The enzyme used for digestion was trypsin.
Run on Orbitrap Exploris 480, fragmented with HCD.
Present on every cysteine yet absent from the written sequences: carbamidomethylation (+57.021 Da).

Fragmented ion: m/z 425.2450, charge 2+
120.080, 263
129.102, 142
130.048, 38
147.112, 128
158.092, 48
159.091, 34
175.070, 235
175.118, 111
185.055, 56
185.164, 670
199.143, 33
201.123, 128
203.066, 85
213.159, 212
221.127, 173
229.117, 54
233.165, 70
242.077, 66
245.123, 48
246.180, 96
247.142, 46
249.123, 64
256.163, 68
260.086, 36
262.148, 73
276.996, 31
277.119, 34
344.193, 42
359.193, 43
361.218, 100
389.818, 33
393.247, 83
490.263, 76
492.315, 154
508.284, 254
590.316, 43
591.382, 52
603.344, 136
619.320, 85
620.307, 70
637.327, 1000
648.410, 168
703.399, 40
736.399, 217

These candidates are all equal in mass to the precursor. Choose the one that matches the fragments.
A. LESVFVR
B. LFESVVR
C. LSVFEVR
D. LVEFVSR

D

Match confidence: 99%
Matched peaks: 175.118: y1; 262.148: y2; 361.218: y3; 508.284: y4; 637.327: y5; 736.399: y6; 213.159: b2; 158.092: y1-17; 245.123: y2-17; 344.193: y3-17; 619.320: y5-18; 620.307: y5-17; 185.164: a2; 201.123: internal VE-28; 229.117: internal VE; 247.142: internal FV; 249.123: internal EF-28; 277.119: internal EF; 120.080: imm. F